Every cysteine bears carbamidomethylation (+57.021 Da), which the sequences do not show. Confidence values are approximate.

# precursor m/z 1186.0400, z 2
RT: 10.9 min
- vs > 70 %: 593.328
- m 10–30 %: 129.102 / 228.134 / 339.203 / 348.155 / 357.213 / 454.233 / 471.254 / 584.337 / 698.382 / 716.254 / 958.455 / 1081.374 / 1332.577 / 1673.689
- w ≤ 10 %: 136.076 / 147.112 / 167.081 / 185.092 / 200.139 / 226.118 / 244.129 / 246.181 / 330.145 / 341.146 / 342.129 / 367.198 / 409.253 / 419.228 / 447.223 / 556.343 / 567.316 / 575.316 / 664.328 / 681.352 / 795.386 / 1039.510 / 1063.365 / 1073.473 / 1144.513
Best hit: DKLNINPEDGMADYSDPSYVK (99%)
Modified residues: none
Formula: C102H155N25O38S
Calculated mass: 2370.0686 Da
Precursor mass error: -1.3 ppm
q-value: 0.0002
Precursor neutral mass: 2370.065 Da
Residues the ladder does not order: D1-K2, P7-D9, G10-M11, S15-D16, P17-Y19
Interpreted peaks: 147.112 = y1 | 246.181 = y2 | 593.328 = y5 | 795.386 = y7 | 958.455 = y8 | 1073.473 = y9 | 1144.513 = y10 | 1332.577 = y12 | 1673.689 = y15 | 244.129 = b2 | 357.213 = b3 | 471.254 = b4 | 584.337 = b5 | 698.382 = b6 | 1039.510 = b9 | 129.102 = y1-H2O | 575.316 = y5-H2O | 226.118 = b2-H2O | 339.203 = b3-H2O | 454.233 = b4-NH3 | 567.316 = b5-NH3 | 681.352 = b6-NH3 | 556.343 = a5 | 167.081 = int PS-H2O | 185.092 = int PS | 200.139 = int LN-CO | 228.134 = int LN | 330.145 = int PSY-H2O | 341.146 = int NPE | 342.129 = int PED | 348.155 = int PSY | 447.223 = int PSYV | 136.076 = imm(Y)

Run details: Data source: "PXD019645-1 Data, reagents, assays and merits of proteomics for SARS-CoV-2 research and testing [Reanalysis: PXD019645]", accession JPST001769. Digestion of the proteins employed trypsin. The mass spectrometer was Orbitrap Fusion Lumos.